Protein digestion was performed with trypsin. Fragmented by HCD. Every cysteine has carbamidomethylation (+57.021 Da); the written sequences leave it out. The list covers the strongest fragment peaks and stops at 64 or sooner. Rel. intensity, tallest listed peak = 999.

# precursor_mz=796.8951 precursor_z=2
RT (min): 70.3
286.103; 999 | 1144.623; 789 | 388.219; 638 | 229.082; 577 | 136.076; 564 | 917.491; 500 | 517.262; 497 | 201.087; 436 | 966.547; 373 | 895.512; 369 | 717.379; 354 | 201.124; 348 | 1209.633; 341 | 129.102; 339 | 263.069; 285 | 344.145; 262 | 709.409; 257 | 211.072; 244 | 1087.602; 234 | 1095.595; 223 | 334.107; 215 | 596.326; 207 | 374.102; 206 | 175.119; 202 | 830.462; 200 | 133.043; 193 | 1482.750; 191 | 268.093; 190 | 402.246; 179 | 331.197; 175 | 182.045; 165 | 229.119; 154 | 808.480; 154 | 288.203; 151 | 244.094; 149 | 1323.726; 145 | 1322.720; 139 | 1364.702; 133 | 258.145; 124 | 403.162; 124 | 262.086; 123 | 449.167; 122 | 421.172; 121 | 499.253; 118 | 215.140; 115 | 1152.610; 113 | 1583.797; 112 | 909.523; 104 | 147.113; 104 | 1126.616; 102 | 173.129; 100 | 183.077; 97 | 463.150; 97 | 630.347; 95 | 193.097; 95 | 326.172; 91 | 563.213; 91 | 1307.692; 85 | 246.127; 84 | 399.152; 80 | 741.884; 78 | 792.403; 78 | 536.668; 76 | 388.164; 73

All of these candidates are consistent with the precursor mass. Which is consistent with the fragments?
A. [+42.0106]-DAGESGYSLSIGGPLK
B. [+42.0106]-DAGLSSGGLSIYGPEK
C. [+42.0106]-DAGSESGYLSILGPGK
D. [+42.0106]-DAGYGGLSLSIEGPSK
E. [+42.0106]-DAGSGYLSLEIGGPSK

Candidate D, [+42.0106]-DAGYGGLSLSIEGPSK. Matched b and y ions: 5 for A, 5 for B, 5 for C, 16 for D and 7 for E.

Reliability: very high
Ions assigned: y1-H2O = 129.102, Imm-Y = 136.076, y1 = 147.113, internal-LS-CO = 173.129, a2 = 201.087, internal-LS = 201.124, b2-H2O = 211.072, b2 = 229.082, internal-GLS = 258.145, b3-H2O = 268.093, b3 = 286.103, y3 = 331.197, y4 = 388.219, a4 = 421.172, b4 = 449.167, y5-H2O = 499.253, y5 = 517.262, b6 = 563.213, y6 = 630.347, y7 = 717.379, y8 = 830.462, y9 = 917.491, y11 = 1087.602, y12-H2O = 1126.616, y12 = 1144.623, y13 = 1307.692, y14 = 1364.702